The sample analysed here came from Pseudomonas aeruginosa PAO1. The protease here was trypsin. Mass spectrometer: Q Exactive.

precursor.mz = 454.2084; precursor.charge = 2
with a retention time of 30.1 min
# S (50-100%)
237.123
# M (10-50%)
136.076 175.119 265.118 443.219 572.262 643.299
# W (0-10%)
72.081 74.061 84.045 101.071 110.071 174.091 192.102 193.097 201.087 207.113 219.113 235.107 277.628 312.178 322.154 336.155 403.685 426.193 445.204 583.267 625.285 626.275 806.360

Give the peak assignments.
a1 at 74.061, immonium E-H2O at 84.045, immonium H at 110.071, immonium Y at 136.076, y1 at 175.119, internal AE at 201.087, internal YA-CO at 207.113, internal YA at 235.107, a2 at 237.123, b2 at 265.118, y4-H2O(2+) at 277.628, y2 at 312.178, y5(2+) at 322.154, b3 at 336.155, y6(2+) at 403.685, y3-NH3 at 426.193, y3 at 443.219, precursor-H2O(2+) at 445.204, y4 at 572.262, y5-H2O at 625.285, y5-NH3 at 626.275, y5 at 643.299, y6 at 806.360

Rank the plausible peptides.
1. TYAEMHR, 99%

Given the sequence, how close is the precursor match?
We calculate m/z 454.2082, so the error is +0.5 ppm.

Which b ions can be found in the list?
b2 and b3.

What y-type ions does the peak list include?
y1, y2, y3, y4, y5 and y6.